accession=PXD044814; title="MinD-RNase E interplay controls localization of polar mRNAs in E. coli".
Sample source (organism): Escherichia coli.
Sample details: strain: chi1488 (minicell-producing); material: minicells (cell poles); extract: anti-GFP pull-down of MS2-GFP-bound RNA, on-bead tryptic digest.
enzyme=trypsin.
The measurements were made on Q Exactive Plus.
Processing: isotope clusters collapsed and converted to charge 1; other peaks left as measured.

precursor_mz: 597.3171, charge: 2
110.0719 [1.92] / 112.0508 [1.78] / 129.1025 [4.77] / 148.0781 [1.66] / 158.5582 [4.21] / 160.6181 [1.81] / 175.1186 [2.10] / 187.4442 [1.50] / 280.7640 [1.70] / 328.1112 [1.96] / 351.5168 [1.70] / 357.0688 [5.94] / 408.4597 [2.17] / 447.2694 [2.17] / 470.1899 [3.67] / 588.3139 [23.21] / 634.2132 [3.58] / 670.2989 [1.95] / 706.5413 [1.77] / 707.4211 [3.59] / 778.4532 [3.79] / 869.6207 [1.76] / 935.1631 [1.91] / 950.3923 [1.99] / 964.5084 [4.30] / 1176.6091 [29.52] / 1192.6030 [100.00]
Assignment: QTDAALFSGKR
Probability: 99%
PTMs: none
Chemical formula: C51H84N16O17
Calculated monoisotopic mass: 1192.6200 Da
Precursor error: -0.3 ppm
Intensity explained: 21%
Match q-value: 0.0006
Organism: Escherichia coli
Neutral mass: 1192.620 Da
Annotated peaks: 175.12 y1 | 447.27 y4 | 707.42 y6 | 778.45 y7 | 964.51 y9 | 328.11 b3-NH3 | 470.19 b5-NH3 | 588.31 precursor-H2O^2